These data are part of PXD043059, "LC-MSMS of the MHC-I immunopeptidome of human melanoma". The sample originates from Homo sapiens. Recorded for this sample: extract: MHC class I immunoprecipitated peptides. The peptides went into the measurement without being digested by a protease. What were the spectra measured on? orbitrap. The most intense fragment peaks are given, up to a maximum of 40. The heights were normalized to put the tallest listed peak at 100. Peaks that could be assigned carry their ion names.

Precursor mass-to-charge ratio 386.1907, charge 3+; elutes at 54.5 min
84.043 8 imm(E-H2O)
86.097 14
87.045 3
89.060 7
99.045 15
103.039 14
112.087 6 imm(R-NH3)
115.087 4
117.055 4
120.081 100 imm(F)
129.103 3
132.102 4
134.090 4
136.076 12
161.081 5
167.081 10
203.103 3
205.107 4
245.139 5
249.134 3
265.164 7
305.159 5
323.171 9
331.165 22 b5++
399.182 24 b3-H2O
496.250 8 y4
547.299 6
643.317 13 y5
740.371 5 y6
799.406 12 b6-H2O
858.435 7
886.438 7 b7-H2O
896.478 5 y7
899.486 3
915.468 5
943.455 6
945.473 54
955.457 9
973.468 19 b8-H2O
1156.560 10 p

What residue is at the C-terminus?
F (phenylalanine).

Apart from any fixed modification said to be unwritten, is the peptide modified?
No modification to report.

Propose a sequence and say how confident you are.
EMRPFRSSF
P(correct): 98%
Lower-ranked matches: none close